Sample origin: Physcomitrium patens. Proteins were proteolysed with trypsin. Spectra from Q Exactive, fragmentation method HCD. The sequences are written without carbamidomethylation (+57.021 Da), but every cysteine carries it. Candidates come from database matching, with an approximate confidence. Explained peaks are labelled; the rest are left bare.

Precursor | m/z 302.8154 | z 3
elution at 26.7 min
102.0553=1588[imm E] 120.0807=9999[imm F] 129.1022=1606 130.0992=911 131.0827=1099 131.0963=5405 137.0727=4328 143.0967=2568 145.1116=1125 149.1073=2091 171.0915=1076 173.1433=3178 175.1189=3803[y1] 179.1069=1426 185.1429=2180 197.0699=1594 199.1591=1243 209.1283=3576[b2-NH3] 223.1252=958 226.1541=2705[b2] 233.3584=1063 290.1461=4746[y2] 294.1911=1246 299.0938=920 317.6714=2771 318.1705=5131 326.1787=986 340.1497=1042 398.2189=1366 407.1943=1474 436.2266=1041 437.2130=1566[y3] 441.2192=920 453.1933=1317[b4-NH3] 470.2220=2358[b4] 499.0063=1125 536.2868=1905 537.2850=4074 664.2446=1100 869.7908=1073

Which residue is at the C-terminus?
Arginine, symbol R.

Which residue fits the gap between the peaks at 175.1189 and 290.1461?
The separation is 115.0272, consistent with aspartate (D) at residue mass 115.0269.

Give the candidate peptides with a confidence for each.
KPEDFDR
Confidence in the match: probable, 95%

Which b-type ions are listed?
b2 and b4.

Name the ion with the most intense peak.
What appears at m/z 120.0807 is imm F, namely the immonium ion of phenylalanine.

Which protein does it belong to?
Chlorophyll a-b binding protein, chloroplastic (LOC112281732, A0A2K1KQ91), residues 119 to 125; it is shared, with other genes numbering 2.

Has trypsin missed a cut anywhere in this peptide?
Missed cleavages: none.